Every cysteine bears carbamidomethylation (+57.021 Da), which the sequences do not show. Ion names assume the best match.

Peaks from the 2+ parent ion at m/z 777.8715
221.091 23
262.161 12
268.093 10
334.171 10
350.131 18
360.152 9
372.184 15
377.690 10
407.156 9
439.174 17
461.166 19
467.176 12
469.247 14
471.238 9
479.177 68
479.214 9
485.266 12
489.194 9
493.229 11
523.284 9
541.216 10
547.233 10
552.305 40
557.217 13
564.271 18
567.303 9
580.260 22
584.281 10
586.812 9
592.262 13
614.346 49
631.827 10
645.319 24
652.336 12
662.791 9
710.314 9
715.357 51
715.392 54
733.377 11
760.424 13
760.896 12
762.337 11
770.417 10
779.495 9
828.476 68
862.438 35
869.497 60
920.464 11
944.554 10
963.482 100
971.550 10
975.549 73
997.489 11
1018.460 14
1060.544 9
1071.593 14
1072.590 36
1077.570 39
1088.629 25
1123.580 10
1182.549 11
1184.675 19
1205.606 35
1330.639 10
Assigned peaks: 552.305 y4, 715.357 y5, 862.438 y6, 963.482 y7, 1205.606 y9, 221.091 b2, 350.131 b3, 479.177 b4, 592.262 b5, 461.166 b4-H2O
Putative IDs:
#1 GYEEITFYEYLK | 99%
Chemical formula: C75H103N13O23
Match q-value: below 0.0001
Organism: Homo sapiens
Neutral mass: 1553.728 Da
Residues whose order the peaks leave open: G1-Y2, E9-K12
Probable co-eluting peptide: DTSYLFITGPDVVK (2+), giving 467.176 b4, 580.260 b5, 614.346 y6, 975.549 y9, 1088.629 y10

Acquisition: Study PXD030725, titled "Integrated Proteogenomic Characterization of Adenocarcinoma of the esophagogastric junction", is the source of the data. Sampled organism(s): Homo sapiens. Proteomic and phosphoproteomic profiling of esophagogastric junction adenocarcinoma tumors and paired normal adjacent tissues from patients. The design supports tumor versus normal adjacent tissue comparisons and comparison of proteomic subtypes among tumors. The sample: material: esophagogastric junction tissue. Enzymatic digestion was performed using trypsin. Acquired on autoflex.